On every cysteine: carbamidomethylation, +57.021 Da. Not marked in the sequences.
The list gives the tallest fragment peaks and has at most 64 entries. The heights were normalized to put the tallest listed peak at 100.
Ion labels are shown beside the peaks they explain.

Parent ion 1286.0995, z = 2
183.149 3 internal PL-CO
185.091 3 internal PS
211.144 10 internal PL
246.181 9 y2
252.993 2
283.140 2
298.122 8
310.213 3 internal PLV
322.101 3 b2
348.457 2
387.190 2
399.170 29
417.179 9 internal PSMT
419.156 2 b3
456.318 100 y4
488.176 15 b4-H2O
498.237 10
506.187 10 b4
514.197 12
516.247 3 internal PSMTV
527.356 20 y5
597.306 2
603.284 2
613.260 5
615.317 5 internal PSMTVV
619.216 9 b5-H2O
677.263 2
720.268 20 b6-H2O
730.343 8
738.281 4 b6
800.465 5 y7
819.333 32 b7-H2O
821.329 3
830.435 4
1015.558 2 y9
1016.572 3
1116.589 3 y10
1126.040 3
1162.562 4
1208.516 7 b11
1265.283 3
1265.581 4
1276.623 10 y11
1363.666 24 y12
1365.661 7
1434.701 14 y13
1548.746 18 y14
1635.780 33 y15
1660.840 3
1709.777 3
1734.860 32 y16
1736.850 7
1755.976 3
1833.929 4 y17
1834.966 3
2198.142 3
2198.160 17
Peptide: (+43.01)-YDPSMTVVSNASCTTNCLAPLVK
Confidence in the match: high
Modifications: carbamylation on the N-terminus; Formula: C107H175N29O38S3; Calculated mass: 2570.1815 Da; Share of listed intensity explained: 72%; Backbone bonds with an ion: 16 of 22; From protein: Glyceraldehyde-3-phosphate dehydrogenase (NEMVEDRAFT_v1g243086, A7S5Y2); Position in protein: 138-160; Organism: Nematostella vectensis; Observed mass: 2570.184 Da; Order not fixed by the main ion series: Y1-D2, M5-T6, T15-N16, C17-L18, P20-L21, V22-K23

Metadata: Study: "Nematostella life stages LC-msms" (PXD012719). The biological material was derived from Nematostella vectensis. The proteins underwent trypsin digestion. These spectra were measured on Q Exactive. Fragment m/z values are singly charged equivalents where a charge could be assigned, and as recorded otherwise.